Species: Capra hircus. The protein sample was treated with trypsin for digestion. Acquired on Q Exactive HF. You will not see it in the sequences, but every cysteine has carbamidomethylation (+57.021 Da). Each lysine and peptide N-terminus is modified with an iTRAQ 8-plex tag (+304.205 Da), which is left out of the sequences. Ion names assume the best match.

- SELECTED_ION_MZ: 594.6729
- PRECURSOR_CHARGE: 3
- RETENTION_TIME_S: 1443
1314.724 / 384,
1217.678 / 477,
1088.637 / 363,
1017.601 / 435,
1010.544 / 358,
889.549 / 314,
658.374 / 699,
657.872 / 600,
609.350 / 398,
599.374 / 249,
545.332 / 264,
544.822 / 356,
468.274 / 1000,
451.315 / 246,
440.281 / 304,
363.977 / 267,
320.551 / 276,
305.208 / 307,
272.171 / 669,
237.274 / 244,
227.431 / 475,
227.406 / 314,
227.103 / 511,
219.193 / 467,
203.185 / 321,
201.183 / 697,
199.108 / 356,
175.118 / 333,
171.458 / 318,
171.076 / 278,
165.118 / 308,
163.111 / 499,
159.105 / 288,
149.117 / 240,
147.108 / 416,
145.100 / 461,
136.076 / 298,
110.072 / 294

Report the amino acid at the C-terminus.
Arginine, R.

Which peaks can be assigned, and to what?
y1 175.118 | y2 272.171 | y5 889.549 | y7 1017.601 | y8 1088.637 | y8^2+ 544.822 | y9 1217.678 | y9^2+ 609.350 | y10 1314.724 | y10^2+ 657.872 | b1 468.274 | a1 440.281 | imm Y 136.076 | y10^2+ iso1 658.374

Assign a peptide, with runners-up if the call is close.
YPEAGAGQKPR 99%